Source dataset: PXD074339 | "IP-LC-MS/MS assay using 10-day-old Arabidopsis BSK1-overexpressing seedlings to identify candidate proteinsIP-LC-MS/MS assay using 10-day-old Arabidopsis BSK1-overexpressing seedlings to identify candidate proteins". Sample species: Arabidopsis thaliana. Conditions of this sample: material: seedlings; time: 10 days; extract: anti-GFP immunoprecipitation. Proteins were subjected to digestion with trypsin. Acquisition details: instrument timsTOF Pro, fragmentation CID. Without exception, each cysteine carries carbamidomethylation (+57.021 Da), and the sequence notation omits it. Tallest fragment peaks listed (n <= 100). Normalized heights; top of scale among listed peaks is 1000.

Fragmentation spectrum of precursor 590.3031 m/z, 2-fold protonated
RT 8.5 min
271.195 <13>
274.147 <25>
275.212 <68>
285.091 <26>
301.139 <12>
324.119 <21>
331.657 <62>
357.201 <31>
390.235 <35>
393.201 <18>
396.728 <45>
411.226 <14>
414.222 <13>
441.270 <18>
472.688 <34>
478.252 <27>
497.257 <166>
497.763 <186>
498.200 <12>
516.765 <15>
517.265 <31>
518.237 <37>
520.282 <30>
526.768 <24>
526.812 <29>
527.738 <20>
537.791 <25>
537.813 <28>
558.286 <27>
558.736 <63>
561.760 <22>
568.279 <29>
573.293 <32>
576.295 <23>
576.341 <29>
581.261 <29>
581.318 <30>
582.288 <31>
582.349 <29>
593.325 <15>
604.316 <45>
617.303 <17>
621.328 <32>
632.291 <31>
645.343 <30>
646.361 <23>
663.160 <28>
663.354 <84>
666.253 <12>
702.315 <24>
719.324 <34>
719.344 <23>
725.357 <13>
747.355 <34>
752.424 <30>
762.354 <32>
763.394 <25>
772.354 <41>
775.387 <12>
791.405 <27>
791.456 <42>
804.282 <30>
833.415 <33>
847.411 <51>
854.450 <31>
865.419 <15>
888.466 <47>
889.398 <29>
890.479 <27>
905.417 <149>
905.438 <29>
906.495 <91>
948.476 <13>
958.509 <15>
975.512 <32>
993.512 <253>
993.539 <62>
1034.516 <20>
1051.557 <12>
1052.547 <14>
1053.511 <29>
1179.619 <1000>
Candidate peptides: {"SVSDKSWDKK": 0.99}
Mods: none | Monoisotopic mass: 1178.5932 Da | Matched intensity: 57% | Cleavages seen: 6 of 9 | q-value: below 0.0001 | Measured neutral mass: 1178.592 Da
Peak assignments: b3+ (274.147); y2+ (275.212); y3+ (390.235); y8++ (497.257); y8++ isotope (497.763); b5+ (517.265); y9-H2O++ (537.791); y5-H2O+ (645.343); y5+ (663.354); b7-H2O+ (772.354); y6+ (791.456); y7-H2O+ (888.466); b8+ (905.417); y7+ (906.495); y8-H2O+ (975.512); y8+ (993.512); precursor+ (1179.619)